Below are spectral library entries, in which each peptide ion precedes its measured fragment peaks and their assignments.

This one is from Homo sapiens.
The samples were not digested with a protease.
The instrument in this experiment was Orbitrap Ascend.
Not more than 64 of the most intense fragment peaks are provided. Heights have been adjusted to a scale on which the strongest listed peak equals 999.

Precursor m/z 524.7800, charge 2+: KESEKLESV
> 1048.551 / 999 <precursor+>
> 1031.533 / 153
> 920.453 / 90 <y8+>
> 129.102 / 87
> 791.417 / 82 <y7+>
> 844.439 / 65 <b7+>
> 205.118 / 52 <y2+>
> 949.482 / 50
> 378.158 / 48
> 240.134 / 44 <b2-H2O+>
> 497.321 / 44
> 515.777 / 42 <precursor-H2O++>
> 1013.513 / 41
> 931.475 / 35 <b8+>
> 587.304 / 32
> 913.464 / 31 <b8-H2O+>
> 364.159 / 29
> 1002.547 / 25
> 902.442 / 21 <y8-H2O+>
> 755.308 / 20
> 716.342 / 19
> 569.295 / 19
> 618.247 / 18
> 826.434 / 17 <b7-H2O+>
> 458.262 / 14 <internal SEKL>
> 434.699 / 14
> 602.316 / 14 <b5+>
> 895.448 / 14
> 575.340 / 14 <y5+>
> 697.389 / 13 <b6-H2O+>
> 829.344 / 12
> 302.170 / 12
> 491.248 / 12
> 258.145 / 11 <b2+>
> 217.082 / 11
> 715.393 / 10 <b6+>
> 474.190 / 10
> 785.358 / 10
> 752.443 / 10
Est. probability: 0.99

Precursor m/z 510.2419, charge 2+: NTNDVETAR
> 804.384 / 999 <y7+>
> 915.420 / 470
> 476.246 / 434 <y4+>
> 690.343 / 431 <y6+>
> 558.299 / 312
> 575.316 / 307 <y5+>
> 556.285 / 245
> 201.124 / 208
> 501.237 / 208 <precursor-H2O++>
> 478.725 / 203
> 854.400 / 199
> 175.119 / 184 <y1+>
> 183.114 / 168
> 759.378 / 159
> 216.098 / 156 <b2+>
> 188.104 / 155 <a2+>
> 347.204 / 138 <y3+>
> 791.364 / 117
> 129.103 / 93
> 171.077 / 93
> 492.723 / 88
> 166.054 / 82
> 562.255 / 81
> 110.071 / 77
> 246.156 / 77 <y2+>
> 780.361 / 75
> 501.726 / 74 <precursor-NH3++>
> 279.653 / 74
> 465.753 / 73
> 339.179 / 73
> 500.734 / 72
> 805.282 / 71
> 199.072 / 65 <b2-NH3+>
> 240.135 / 65
> 341.109 / 64
> 129.066 / 64
> 423.736 / 61
> 126.055 / 60
> 409.396 / 60
> 458.237 / 58 <y4-H2O+>
> 143.082 / 57
> 428.143 / 55 <b4-NH3+>
> 381.848 / 50
> 203.103 / 44
> 169.097 / 43
> 137.626 / 43
> 204.084 / 41
> 171.356 / 40
> 153.295 / 36
> 115.922 / 36
Est. probability: 0.99

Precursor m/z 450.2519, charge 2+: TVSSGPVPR
> 782.380 / 999
> 898.559 / 905
> 711.343 / 780
> 699.379 / 642 <y7+>
> 754.385 / 380
> 640.305 / 369
> 173.129 / 345 <a2+>
> 356.175 / 137
> 683.348 / 127
> 257.197 / 107
> 189.124 / 105
> 118.086 / 99
> 612.351 / 96 <y6+>
> 1033.555 / 86
> 357.188 / 81
> 201.124 / 75 <b2+>
> 900.470 / 59
> 342.178 / 56
> 570.300 / 49
> 525.316 / 48 <y5+>
> 468.294 / 48 <y4+>
> 173.092 / 47
> 711.423 / 46
> 168.049 / 46
> 355.162 / 45
> 511.262 / 44
> 143.118 / 44
> 377.695 / 43
> 175.119 / 42 <y1+>
> 155.082 / 40
> 335.193 / 34
> 582.302 / 33
> 256.101 / 31
> 685.329 / 31
> 115.087 / 31
> 629.387 / 30
> 738.393 / 29
> 135.034 / 28
> 828.427 / 28
> 110.071 / 27
> 201.087 / 27
> 400.251 / 26
> 444.254 / 26
> 171.113 / 25
> 620.308 / 25
> 272.172 / 25 <y2+>
> 441.717 / 25
> 189.087 / 24
> 364.742 / 24
> 141.066 / 24
> 120.081 / 24
> 346.017 / 24
> 536.774 / 23
> 503.333 / 23
> 130.050 / 23
> 499.264 / 23
> 183.113 / 22 <b2-H2O+>
> 215.139 / 21
> 393.696 / 20
> 159.077 / 20
> 387.155 / 20
> 728.458 / 20
> 406.193 / 20
> 362.021 / 20
Est. probability: 0.99

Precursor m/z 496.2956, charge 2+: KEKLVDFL
> 991.582 / 999 <precursor+>
> 974.557 / 412
> 860.491 / 393 <b7+>
> 832.484 / 288
> 133.086 / 278
> 713.418 / 256 <b6+>
> 279.171 / 251 <y2+>
> 815.467 / 209
> 120.081 / 185 <immonium F>
> 416.268 / 180
> 235.108 / 179
> 598.393 / 165 <b5+>
> 129.102 / 145
> 132.102 / 138 <y1+>
> 863.490 / 125 <y7+>
> 945.577 / 111
> 195.123 / 109
> 761.421 / 104
> 199.097 / 102
> 371.229 / 94 <internal EKL>
> 239.150 / 93
> 287.149 / 91
> 243.120 / 81
> 185.165 / 80
> 155.070 / 78
> 243.136 / 78
> 157.134 / 75
> 177.113 / 72
> 746.442 / 69
> 240.135 / 63 <b2-H2O+>
> 283.176 / 62
> 327.202 / 61
> 628.360 / 61
> 359.726 / 60
> 734.443 / 55 <y6+>
> 717.438 / 55
> 781.440 / 54
> 479.277 / 53
> 263.103 / 51
> 422.236 / 47 <b7-NH3++>
> 481.315 / 45 <b4-H2O+>
> 357.214 / 45 <b6++>
> 289.031 / 44
> 187.108 / 44
> 111.044 / 43
> 807.464 / 42
> 632.276 / 41
> 825.470 / 41
> 331.175 / 41
> 201.125 / 40
> 737.417 / 39
> 478.774 / 39
> 407.751 / 39
> 213.159 / 39
> 217.081 / 38
> 229.118 / 38
> 570.398 / 37 <a5+>
> 528.267 / 37
> 415.767 / 35
> 696.398 / 35 <b6-NH3+>
> 375.201 / 35
> 579.226 / 34
> 499.324 / 34 <b4+>
> 269.140 / 34
Est. probability: 0.99